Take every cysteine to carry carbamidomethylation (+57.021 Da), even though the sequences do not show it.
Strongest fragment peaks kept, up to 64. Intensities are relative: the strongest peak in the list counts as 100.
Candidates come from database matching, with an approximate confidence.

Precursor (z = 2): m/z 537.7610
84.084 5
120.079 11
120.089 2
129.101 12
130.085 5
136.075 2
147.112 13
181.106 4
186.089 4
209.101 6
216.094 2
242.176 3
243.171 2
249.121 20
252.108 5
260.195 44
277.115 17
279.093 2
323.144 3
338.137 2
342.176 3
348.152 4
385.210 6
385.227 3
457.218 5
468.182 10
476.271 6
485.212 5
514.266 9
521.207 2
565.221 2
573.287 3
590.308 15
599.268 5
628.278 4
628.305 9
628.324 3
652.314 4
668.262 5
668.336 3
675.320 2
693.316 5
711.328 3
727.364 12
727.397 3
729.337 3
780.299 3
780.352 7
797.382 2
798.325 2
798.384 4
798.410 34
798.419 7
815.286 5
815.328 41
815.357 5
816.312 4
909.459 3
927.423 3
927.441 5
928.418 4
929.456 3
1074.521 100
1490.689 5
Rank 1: FEAHNTDLK - 0.99
Modifications: none | Calculated monoisotopic mass: 1073.5142 Da | Order taken from the database: T6-D7
What each peak is: 1074.521 (p), 260.195 (y2), 815.328 (b7), 798.410 (y7), 249.121 (a2), 277.115 (b2), 590.308 (y5), 147.112 (y1), 129.101 (y1-H2O), 727.364 (y6), 120.079 (Imm-F), 468.182 (int. HNTD), 209.101 (int. AH), 476.271 (y4), 599.268 (b5), 130.085 (y1-NH3), 252.108 (int. HN), 927.441 (y8), 485.212 (b4), 457.218 (a4), 928.418 (b8), 348.152 (b3), 181.106 (int. AH-CO), 573.287 (y5-NH3), 323.144 (int. AHN), 909.459 (y8-H2O), 243.171 (y2-NH3)

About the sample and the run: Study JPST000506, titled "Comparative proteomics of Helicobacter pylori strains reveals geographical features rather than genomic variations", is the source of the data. Experimental condition: organism: Helicobacter pylori. The protease here was trypsin.